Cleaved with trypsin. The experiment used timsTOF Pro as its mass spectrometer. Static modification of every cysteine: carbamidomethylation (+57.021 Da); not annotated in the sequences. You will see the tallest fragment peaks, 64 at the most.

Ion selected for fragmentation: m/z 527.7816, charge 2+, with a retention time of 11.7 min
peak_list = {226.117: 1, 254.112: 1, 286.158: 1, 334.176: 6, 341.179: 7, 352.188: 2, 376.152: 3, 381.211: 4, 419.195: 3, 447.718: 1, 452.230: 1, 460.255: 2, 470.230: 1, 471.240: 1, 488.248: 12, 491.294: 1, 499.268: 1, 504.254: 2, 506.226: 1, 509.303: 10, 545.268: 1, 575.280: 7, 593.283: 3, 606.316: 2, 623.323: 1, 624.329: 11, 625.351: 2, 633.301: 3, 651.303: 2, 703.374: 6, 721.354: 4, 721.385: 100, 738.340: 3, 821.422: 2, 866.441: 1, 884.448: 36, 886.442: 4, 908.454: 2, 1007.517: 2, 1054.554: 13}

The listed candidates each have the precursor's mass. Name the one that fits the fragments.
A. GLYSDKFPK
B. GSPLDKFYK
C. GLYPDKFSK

C. Series b and y, matched ions: 5 for A, 3 for B and 9 for C.

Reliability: secure
Assigned peaks:
m/z 381.211: y3
m/z 509.303: y4
m/z 624.329: y5
m/z 721.385: y6
m/z 884.448: y7
m/z 499.268: y8++
m/z 334.176: b3
m/z 821.422: b7
m/z 908.454: b8
m/z 491.294: y4-H2O
m/z 606.316: y5-H2O
m/z 703.374: y6-H2O
m/z 352.188: y6-H2O++
m/z 866.441: y7-H2O
m/z 1054.554: precursor
m/z 341.179: PDK internal
m/z 376.152: YPD internal
m/z 488.248: PDKF internal
m/z 575.280: PDKFS internal